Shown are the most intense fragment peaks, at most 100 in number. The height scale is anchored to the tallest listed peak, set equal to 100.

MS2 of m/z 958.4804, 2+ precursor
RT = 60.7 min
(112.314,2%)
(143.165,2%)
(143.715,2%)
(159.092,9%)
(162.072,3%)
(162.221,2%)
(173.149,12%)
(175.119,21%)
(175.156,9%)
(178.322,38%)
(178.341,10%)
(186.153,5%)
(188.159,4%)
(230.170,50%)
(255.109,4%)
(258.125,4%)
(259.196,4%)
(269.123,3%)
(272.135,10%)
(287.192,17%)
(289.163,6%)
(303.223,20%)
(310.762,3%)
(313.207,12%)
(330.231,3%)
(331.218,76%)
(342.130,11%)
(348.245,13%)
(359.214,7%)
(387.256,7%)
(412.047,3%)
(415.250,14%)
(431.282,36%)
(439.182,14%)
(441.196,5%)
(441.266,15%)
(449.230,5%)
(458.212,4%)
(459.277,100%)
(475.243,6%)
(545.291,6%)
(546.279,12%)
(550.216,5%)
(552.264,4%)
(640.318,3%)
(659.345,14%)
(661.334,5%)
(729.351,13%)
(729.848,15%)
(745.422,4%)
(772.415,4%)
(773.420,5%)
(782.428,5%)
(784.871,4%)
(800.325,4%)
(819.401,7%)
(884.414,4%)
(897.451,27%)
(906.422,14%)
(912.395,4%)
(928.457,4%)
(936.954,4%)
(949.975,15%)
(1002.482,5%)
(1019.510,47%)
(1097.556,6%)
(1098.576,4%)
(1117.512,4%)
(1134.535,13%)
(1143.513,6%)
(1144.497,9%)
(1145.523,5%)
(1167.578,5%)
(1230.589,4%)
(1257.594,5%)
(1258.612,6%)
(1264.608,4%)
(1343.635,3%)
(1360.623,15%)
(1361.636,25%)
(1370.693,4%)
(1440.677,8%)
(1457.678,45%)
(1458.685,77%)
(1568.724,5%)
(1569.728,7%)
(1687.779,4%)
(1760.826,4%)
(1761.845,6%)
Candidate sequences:
  (tmt)-TQPPEDISC(cam)IAWNR, almost certain
Modified residues: a TMT 6/10/11-plex tag on the N-terminus and carbamidomethylation on C9
Molecular formula: C80[13C]4H131N22[15N]O26S
Theoretical neutral mass: 1914.9461 Da
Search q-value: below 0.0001
Taxon: Homo sapiens
Ions assigned: {"159.092": "W immonium", "175.119": "y1", "230.170": "cleaved tag", "258.125": "AW internal", "272.135": "y2-NH3", "289.163": "y2", "303.223": "a1", "331.218": "b1", "342.130": "PED internal", "431.282": "a2", "439.182": "PPED internal", "441.266": "b2-H2O", "458.212": "y3-NH3", "459.277": "b2", "475.243": "y3", "546.279": "y4", "552.264": "PPEDI internal", "729.351": "y12++", "729.848": "y12++ isotope", "782.428": "b5", "784.871": "y13-NH3++", "819.401": "y6", "897.451": "b6", "906.422": "y7", "949.975": "prec-NH3++", "1002.482": "y8-NH3", "1019.510": "y8", "1097.556": "b8", "1117.512": "y9-NH3", "1134.535": "y9", "1257.594": "b9", "1360.623": "y11", "1370.693": "b10", "1440.677": "y12-NH3", "1457.678": "y12", "1458.685": "y12 isotope", "1568.724": "y13-NH3", "1569.728": "y13-NH3 isotope"}

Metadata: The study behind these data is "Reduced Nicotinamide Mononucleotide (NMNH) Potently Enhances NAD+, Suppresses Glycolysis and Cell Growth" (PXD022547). The sample was taken from Homo sapiens. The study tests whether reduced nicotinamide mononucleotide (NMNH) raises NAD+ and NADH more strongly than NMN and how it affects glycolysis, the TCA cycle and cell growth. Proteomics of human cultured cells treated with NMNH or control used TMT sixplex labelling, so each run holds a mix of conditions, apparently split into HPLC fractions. The sample: material: cultured cells. The protease here was trypsin. Data were collected with HCD fragmentation on Orbitrap Fusion Lumos.